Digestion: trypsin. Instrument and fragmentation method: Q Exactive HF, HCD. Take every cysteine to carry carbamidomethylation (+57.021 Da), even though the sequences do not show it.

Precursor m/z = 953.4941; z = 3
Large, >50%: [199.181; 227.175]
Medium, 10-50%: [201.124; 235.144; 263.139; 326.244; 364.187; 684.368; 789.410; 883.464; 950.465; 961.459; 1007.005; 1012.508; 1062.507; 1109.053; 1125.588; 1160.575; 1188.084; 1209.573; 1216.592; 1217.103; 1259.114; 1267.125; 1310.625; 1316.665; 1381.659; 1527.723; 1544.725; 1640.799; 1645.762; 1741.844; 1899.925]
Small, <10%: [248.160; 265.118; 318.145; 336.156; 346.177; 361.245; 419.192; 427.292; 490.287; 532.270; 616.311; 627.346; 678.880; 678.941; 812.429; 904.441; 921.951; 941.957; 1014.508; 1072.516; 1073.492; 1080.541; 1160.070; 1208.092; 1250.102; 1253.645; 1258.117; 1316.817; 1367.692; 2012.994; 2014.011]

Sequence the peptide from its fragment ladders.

Precursor: m/z 953.4941; charge: 3+; neutral mass: 2857.460 Da.

Take water plus a proton (19.018) as the start and read the y series from the C-terminus:
y2 248.160: +229.142 = a gap that may be K + T (this step gives no order)
y3 361.245: +113.085 = L/I
y4 490.287: +129.042 = E
y5 627.346: +137.059 = H
y6 684.368: +57.022 = G
y7 812.429: +128.061 = Q
y8 883.464: +71.035 = A
y9 1012.508: +129.044 = E
y10 1125.588: +113.080 = L/I
y11 1253.645: +128.057 = Q
y12 1367.692: +114.047 = N
y13 1527.723: +160.031 = C(+57.02)
y14 1640.799: +113.076 = L/I
y15 1741.844: +101.045 = T
y17 1899.925: +158.081 = a gap that may be A + S, or G + T (this step gives no order)
y18 2012.994: +113.069 = L/I
From the last y ion to the intact peptide (MH+): 845.47 = a gap that this step does not resolve

b ladder, read from the N-terminal end, beginning with a proton (1.007):
b2 227.175: +226.168 = a gap consistent with L/I + L/I
b3 326.244: +99.069 = V
b4 427.292: +101.048 = T

b 427.292 plus y 2012.994 differs from the neutral mass plus two protons by 419.19 = a gap that this step does not resolve

The steps fix [226.168 Da]VT[419.19 Da]L[158.081 Da]TLCNQLEAQGHEL[229.142 Da], where a mass stands for residues that they leave open. I and L are not distinguished.

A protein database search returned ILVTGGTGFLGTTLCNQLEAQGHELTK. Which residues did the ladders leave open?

Gap 226.168 -> IL (226.168)
Gap 419.19 -> GGTGF (419.180)
Gap 158.081 -> GT (158.069)
Gap 229.142 -> TK (229.143)
The peptide's calculated mass is 2857.464 Da.

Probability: 0.99
Ion assignments: 227.175 is b2; 199.181 is a2; 1267.125 is y24^2; 1217.103 is y23^2 iso1; 950.465 is y17^2; 1527.723 is y13; 1899.925 is y17; 1316.665 is y25^2; 684.368 is y6; 883.464 is y8; 1216.592 is y23^2; 1007.005 is y18^2; 1012.508 is y9; 1109.053 is y20^2; 1125.588 is y10; 1188.084 is y22^2; 1741.844 is y15; 1640.799 is y14; 326.244 is b3; 201.124 is internal-VT; 1258.117 is y24-18^2; 1080.541 is y19^2; 1367.692 is y12; 1208.092 is y23-17^2; 490.287 is y4; 921.951 is y16^2; 2014.011 is y18 iso1; 812.429 is y7; 941.957 is y17-17^2; 248.160 is y2; 627.346 is y5; 361.245 is y3; 2012.994 is y18; 427.292 is b4; 1253.645 is y11
Probable co-eluting peptide: YVTYATFTGDASVLEDR [z=2] - 263.139 is b2; 364.187 is b3; 532.270 is y4; 789.410 is y7; 904.441 is y8; 961.459 is y9; 1062.507 is y10; 1209.573 is y11; 1310.625 is y12; 1381.659 is y13; 1544.725 is y14; 1645.762 is y15